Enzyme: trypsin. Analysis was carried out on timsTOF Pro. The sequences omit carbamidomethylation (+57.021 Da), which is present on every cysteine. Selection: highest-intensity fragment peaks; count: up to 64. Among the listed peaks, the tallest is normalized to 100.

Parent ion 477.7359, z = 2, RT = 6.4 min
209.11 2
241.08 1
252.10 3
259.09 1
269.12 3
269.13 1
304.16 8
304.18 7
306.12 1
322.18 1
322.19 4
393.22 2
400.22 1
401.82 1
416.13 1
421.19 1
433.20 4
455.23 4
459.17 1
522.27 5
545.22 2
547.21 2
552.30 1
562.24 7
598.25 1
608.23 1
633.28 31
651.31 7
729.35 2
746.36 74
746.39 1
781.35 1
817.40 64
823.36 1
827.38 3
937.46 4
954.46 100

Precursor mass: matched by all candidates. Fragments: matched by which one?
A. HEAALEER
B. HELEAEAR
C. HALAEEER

C, i.e. HALAEEER. Matching b and y ions: 5 for A, 1 for B and 11 for C.

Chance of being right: 99%
Ion assignments: {"209.11": "b2+", "259.09": "internal-EE", "304.16": "y2+", "304.18": "b3-H2O+", "322.19": "b3+", "393.22": "b4+", "433.20": "y3+", "459.17": "internal-AEEE", "522.27": "b5+", "545.22": "y4-NH3+", "562.24": "y4+", "633.28": "y5+", "651.31": "b6+", "729.35": "y6-NH3+", "746.36": "y6+", "817.40": "y7+", "954.46": "parent+"}